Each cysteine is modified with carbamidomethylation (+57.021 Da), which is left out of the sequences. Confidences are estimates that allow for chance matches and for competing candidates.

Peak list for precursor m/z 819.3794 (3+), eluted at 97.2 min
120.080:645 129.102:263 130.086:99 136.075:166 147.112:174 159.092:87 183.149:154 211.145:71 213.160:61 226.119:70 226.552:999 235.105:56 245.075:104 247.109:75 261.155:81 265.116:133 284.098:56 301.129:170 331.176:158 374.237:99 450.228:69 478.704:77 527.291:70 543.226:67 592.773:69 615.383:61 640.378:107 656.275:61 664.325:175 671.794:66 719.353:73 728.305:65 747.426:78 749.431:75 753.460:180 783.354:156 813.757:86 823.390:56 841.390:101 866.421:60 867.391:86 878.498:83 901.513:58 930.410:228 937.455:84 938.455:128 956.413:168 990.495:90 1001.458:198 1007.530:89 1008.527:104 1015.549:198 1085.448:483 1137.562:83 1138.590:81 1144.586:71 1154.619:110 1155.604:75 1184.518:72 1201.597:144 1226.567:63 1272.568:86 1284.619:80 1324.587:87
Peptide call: YHPDTNLDEVASLAFWM(ox)TW(ox)K
Match confidence: 55%
Competing matches: YHPDTNLDEVASLAFW(ox)MTW(ox)K (prob. 20%); anything else (prob. 25%)
Too few site-determining ions to place the modification firmly.
Measured neutral mass: 2455.116 Da
Ion assignments, assuming the first: 120.080 immonium F, 1085.448 b9+, 129.102 y1-H2O+, 930.410 y6+, 1001.458 y7+, 147.112 y1+, 301.129 b2+, 956.413 b8+, 136.075 immonium Y, 331.176 y2-H2O+, 783.354 y5+, 841.390 b7+, 130.086 y1-NH3+, 159.092 immonium W, 1324.587 b12-H2O+, 937.455 y7-CH4SO+, 1137.562 y9-CH4SO+, 478.704 b8++, 719.353 y5-CH4SO+, 1184.518 b10+, 450.228 y3+, 592.773 b10++, 543.226 b9++, 671.794 b12++, 728.305 b6+, 866.421 y6-CH4SO+

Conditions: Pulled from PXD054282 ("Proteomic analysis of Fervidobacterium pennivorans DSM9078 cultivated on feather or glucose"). Species sampled: Fervidobacterium pennivorans DSM 9078. Experimental condition: strain: DSM 9078; genome: CP003260. Proteins were proteolysed with trypsin. The instrument was Orbitrap Exploris 480.